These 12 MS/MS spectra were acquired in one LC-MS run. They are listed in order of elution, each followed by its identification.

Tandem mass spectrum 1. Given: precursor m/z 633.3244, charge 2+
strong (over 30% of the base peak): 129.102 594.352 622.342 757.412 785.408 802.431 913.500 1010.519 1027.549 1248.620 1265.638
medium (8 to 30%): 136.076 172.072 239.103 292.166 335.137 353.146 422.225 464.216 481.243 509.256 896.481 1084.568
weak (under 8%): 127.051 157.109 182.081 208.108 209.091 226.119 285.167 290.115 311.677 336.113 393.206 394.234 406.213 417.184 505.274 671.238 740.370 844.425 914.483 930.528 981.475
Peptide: RQHSIYKNGY (99%)
Calculated mass: 1264.6313 Da
Mass error: +2.4 ppm
Fragment annotation:
ion	m/z
Y immonium	136.076
NG internal	172.072
y1	182.081
y2	239.103
b2	285.167
YK internal	292.166
b5++	311.677
y3-H2O	335.137
y3-NH3	336.113
y3	353.146
b6++	393.206
a3	394.234
b3	422.225
y4-NH3	464.216
y4	481.243
b8-H2O++	505.274
b4	509.256
a5	594.352
b5	622.342
y6-NH3	740.370
a6	757.412
b6	785.408
y7	844.425
b7-NH3	896.481
b7	913.500
y8	981.475
b8-NH3	1010.519
b8	1027.549
b9	1084.568
p	1265.638

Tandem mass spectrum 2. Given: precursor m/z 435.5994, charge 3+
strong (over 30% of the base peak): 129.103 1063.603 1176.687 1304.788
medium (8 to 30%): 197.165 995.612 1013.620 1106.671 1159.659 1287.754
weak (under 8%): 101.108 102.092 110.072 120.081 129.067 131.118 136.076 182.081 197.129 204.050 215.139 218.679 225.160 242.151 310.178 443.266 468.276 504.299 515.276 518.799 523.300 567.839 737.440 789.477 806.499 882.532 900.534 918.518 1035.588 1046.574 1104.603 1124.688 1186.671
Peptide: KLQEALRRKY (99%)
Calculated mass: 1303.7725 Da
Mass error: +3.0 ppm
Fragment annotation:
ion	m/z
a1	101.108
Y immonium	136.076
y1	182.081
b2-NH3	225.160
LQ internal	242.151
y2	310.178
y7++	468.276
y8-H2O++	523.300
y6-NH3	789.477
y6	806.499
y7-NH3	918.518
b8	995.612
y8-NH3	1046.574
y8	1063.603
b9-NH3	1106.671
y9-NH3	1159.659
y9	1176.687
p	1304.788

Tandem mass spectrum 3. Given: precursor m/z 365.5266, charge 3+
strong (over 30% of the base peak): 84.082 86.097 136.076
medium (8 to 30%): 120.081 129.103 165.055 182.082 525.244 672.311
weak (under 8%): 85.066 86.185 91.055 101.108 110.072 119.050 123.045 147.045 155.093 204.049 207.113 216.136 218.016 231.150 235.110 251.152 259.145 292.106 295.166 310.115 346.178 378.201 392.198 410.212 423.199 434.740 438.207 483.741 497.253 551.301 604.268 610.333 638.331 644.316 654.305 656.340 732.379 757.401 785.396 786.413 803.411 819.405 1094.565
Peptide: KFSKGDHLY (99%)
Calculated mass: 1093.5556 Da
Mass error: +2.1 ppm
Fragment annotation:
ion	m/z
K-NH3 immonium	84.082
L/I immonium	86.097
a1	101.108
H immonium	110.072
F immonium	120.081
Y immonium	136.076
y1	182.082
b2-NH3	259.145
y2	295.166
GDH internal	310.115
b3-NH3	346.178
b7-NH3++	392.198
y7++	410.212
GDHL internal	423.199
y8++	483.741
y5	604.268
y6	732.379
y7	819.405
p	1094.565

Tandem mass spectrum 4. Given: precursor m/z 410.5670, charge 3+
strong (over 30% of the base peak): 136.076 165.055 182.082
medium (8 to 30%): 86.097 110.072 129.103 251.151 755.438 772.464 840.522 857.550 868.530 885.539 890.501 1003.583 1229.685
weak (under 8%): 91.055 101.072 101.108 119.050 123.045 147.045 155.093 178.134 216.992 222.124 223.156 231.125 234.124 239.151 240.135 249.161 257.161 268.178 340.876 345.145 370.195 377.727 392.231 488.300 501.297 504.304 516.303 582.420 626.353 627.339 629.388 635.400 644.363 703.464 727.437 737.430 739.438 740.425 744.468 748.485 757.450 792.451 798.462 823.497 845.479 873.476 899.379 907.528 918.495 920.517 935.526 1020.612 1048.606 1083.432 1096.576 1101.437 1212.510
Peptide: KQKHLHLYY (98%)
Calculated mass: 1228.6717 Da
Mass error: +6.1 ppm
Fragment annotation:
ion	m/z
L/I immonium	86.097
Q immonium	101.072
a1	101.108
H immonium	110.072
Y immonium	136.076
y1	182.082
HL-CO internal	223.156
b2-H2O	239.151
b2-NH3	240.135
HL internal	251.151
b2	257.161
y2	345.145
b6-H2O++	377.727
HLHL internal	501.297
b4-H2O	504.304
KHLH internal	516.303
b5	635.400
a6	744.468
b6-NH3	755.438
b6	772.464
a7	857.550
b7	885.539
a8	1020.612
b8	1048.606
p	1229.685

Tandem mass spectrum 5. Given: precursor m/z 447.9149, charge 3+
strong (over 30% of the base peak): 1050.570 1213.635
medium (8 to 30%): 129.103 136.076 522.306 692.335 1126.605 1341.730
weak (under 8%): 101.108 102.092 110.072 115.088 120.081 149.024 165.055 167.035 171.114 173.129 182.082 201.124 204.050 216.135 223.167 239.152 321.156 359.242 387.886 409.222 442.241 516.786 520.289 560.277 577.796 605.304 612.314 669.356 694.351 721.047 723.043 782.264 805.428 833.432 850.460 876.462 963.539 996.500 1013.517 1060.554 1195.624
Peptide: KSLYRGDIARY (99%)
Calculated mass: 1340.7201 Da
Mass error: +2.1 ppm
Fragment annotation:
ion	m/z
a1	101.108
Y immonium	136.076
SL-CO internal	173.129
y1	182.082
SL internal	201.124
b2	216.135
y2-NH3	321.156
y3	409.222
p-NH3+++	442.241
SLYR internal	520.289
y4	522.306
y6	694.351
y7-NH3	833.432
y7	850.460
y8-NH3	996.500
y8	1013.517
y9	1126.605
y10-H2O	1195.624
y10	1213.635
p	1341.730

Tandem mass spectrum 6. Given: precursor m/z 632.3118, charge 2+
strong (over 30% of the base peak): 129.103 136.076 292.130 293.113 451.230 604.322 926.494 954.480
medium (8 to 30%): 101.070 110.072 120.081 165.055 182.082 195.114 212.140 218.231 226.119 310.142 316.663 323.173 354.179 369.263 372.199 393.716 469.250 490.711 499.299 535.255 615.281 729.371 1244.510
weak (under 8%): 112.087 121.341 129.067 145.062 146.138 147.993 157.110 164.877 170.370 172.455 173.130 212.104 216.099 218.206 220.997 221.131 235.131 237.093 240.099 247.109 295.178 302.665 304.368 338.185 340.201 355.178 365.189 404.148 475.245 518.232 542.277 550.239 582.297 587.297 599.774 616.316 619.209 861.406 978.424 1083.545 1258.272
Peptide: RTNPYPPQQY (99%)
Calculated mass: 1262.6044 Da
Mass error: +3.7 ppm
Fragment annotation:
ion	m/z
Q immonium	101.070
R-NH3 immonium	112.087
Y immonium	136.076
y1	182.082
y2-H2O	292.130
y2-NH3	293.113
y2	310.142
b5++	316.663
PPQ internal	323.173
PQQ internal	354.179
b3-NH3	355.178
b6++	365.189
b3	372.199
PPQQ internal	451.230
b4	469.250
y4-NH3	518.232
y4	535.255
b5-NH3	615.281
b6	729.371
b8	954.480

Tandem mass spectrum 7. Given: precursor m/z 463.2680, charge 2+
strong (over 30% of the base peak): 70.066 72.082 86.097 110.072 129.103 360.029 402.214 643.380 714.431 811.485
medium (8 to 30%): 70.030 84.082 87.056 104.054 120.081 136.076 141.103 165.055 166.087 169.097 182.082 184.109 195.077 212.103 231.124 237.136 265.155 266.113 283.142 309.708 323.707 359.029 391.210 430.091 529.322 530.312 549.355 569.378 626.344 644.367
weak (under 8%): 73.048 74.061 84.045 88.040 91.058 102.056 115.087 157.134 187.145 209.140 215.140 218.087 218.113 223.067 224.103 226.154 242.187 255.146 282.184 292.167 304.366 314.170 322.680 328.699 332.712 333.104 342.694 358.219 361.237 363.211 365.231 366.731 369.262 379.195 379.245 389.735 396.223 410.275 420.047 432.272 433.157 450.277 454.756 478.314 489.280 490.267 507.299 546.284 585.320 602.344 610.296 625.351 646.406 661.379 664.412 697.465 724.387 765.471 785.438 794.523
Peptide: NPAIKHVF (99%)
Calculated mass: 924.5181 Da
Mass error: +3.6 ppm
Fragment annotation:
ion	m/z
P immonium	70.066
V immonium	72.082
K-NH3 immonium	84.082
L/I immonium	86.097
a1	87.056
H immonium	110.072
F immonium	120.081
PA-CO internal	141.103
y1	166.087
PA internal	169.097
a2	184.109
b2-NH3	195.077
HV-CO internal	209.140
b2	212.103
HV internal	237.136
IK internal	242.187
a3	255.146
y2	265.155
b3-NH3	266.113
PAI internal	282.184
b3	283.142
b6-NH3++	322.680
KHV internal	365.231
b4-NH3	379.195
IKH internal	379.245
b4	396.223
y3	402.214
PAIK internal	410.275
p-NH3++	454.756
IKHV internal	478.314
y4	530.312
PAIKHV internal	646.406
b6	661.379
y6	714.431
y7	811.485

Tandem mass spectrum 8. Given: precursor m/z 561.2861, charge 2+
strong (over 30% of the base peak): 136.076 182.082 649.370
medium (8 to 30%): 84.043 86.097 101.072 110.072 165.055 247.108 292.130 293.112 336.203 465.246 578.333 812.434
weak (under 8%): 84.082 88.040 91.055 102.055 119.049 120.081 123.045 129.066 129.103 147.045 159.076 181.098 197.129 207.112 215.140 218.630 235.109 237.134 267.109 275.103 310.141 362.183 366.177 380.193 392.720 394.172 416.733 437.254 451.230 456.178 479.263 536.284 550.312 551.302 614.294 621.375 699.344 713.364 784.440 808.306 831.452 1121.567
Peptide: VVHEIAYQY (99%)
Calculated mass: 1120.5553 Da
Mass error: +2.1 ppm
Fragment annotation:
ion	m/z
L/I immonium	86.097
Q immonium	101.072
E immonium	102.055
H immonium	110.072
Y immonium	136.076
y1	182.082
AY-CO internal	207.112
AY internal	235.109
VH internal	237.134
HE internal	267.109
y2-H2O	292.130
y2-NH3	293.112
y2	310.141
b3	336.203
HEI-H2O internal	362.183
VHE internal	366.177
HEI internal	380.193
a4	437.254
HEIA internal	451.230
y3-NH3	456.178
b4	465.246
VHEI internal	479.263
b5	578.333
a6	621.375
b6	649.370
a7	784.440
b7	812.434
p	1121.567

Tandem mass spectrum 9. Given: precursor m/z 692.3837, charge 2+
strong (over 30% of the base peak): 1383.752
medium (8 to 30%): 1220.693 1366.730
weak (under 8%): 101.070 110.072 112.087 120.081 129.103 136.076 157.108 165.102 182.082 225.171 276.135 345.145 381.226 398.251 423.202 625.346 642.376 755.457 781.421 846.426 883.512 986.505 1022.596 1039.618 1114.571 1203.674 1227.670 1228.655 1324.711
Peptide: RLQPFLQRYY (99%)
Calculated mass: 1382.7459 Da
Mass error: +5.0 ppm
Fragment annotation:
ion	m/z
Q immonium	101.070
R-NH3 immonium	112.087
F immonium	120.081
Y immonium	136.076
y1	182.082
y2	345.145
b3-NH3	381.226
b3	398.251
b5-NH3	625.346
b5	642.376
b6	755.457
b7	883.512
y7	986.505
b8-NH3	1022.596
b8	1039.618
y8	1114.571
y9	1227.670
p	1383.752

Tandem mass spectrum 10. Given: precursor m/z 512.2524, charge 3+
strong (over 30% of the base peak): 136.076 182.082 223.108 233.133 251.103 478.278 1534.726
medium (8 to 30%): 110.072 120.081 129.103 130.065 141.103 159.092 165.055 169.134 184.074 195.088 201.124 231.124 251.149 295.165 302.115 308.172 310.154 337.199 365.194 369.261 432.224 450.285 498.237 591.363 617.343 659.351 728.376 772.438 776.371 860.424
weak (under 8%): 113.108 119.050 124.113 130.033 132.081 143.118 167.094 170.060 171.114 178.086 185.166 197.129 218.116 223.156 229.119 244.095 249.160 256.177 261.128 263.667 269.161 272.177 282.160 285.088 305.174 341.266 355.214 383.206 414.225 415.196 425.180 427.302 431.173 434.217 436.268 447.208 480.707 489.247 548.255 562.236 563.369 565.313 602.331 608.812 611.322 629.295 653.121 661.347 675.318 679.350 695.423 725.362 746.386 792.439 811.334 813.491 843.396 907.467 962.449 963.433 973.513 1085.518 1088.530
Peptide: M(ox)LWDLNEGKHLY (99%)
Calculated mass: 1533.7286 Da
Mass error: +4.4 ppm
Fragment annotation:
ion	m/z
H immonium	110.072
Y immonium	136.076
W immonium	159.092
y1	182.082
b2-CH4SO	197.129
a2	233.133
b2	261.128
y2	295.165
b3-CH4SO	383.206
LWD internal	415.196
y3	432.224
GKHL internal	436.268
b3	447.208
b4-CH4SO	498.237
b4	562.236
b5-CH4SO	611.322
y5	617.343
y10-NH3++	629.295
b5	675.318
b6-CH4SO	725.362
y6-H2O	728.376
y6	746.386
y7-NH3	843.396
y7	860.424
y8	973.513
b9-H2O	1085.518
y9	1088.530

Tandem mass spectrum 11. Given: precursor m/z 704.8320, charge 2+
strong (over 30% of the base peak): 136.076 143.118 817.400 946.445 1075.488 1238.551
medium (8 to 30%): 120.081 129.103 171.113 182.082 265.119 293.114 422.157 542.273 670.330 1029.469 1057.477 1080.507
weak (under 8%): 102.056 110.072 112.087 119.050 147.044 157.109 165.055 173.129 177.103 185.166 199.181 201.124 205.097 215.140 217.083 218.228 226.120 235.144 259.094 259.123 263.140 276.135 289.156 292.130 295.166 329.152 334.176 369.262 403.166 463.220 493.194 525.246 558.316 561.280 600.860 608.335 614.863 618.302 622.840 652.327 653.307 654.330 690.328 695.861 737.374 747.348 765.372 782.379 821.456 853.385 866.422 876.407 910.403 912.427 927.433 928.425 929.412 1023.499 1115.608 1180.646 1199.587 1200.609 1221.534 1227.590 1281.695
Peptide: AVYEEFQRGFY (99%)
Calculated mass: 1407.6459 Da
Mass error: +2.5 ppm
Fragment annotation:
ion	m/z
E immonium	102.056
R-NH3 immonium	112.087
F immonium	120.081
Y immonium	136.076
a2	143.118
b2	171.113
GF-CO internal	177.103
y1	182.082
GF internal	205.097
VY-CO internal	235.144
EE internal	259.094
VY internal	263.140
YE-CO internal	265.119
FQ internal	276.135
YE internal	293.114
y2	329.152
b3	334.176
YEE internal	422.157
b4	463.220
y4-NH3	525.246
y4	542.273
EFQR internal	561.280
y5-NH3	653.307
y5	670.330
y6	817.400
y7-H2O	928.425
y7-NH3	929.412
y7	946.445
b8	1023.499
y8-H2O	1057.477
y8	1075.488
b9	1080.507
a10	1199.587
y9-NH3	1221.534
b10	1227.590
y9	1238.551

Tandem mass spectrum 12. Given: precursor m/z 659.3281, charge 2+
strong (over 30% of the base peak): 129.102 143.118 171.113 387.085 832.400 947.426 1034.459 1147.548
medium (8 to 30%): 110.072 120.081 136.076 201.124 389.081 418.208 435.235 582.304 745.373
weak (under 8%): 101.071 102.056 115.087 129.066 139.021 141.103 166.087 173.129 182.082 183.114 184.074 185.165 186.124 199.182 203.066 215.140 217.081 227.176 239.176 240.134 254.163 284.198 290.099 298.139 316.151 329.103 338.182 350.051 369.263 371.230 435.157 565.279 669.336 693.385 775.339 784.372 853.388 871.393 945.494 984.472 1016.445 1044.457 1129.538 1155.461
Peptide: AVISDSYFPRY (99%)
Calculated mass: 1316.6401 Da
Mass error: +1.2 ppm
Fragment annotation:
ion	m/z
F immonium	120.081
Y immonium	136.076
a2	143.118
b2	171.113
IS-CO internal	173.129
y1	182.082
IS-H2O internal	183.114
IS internal	201.124
SD internal	203.066
PR internal	254.163
b3	284.198
SDS internal	290.099
ISD-H2O internal	298.139
ISD internal	316.151
y2	338.182
b4	371.230
y3-NH3	418.208
y3	435.235
y4-NH3	565.279
y4	582.304
y5	745.373
y6	832.400
y7	947.426
y8-H2O	1016.445
y8	1034.459
y9-H2O	1129.538
y9	1147.548

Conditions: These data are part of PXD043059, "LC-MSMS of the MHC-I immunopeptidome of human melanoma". Sample species: Homo sapiens. Experimental condition: extract: MHC class I immunoprecipitated peptides. The experiment did not involve protease digestion of the sample. Tandem mass spectra were obtained on orbitrap.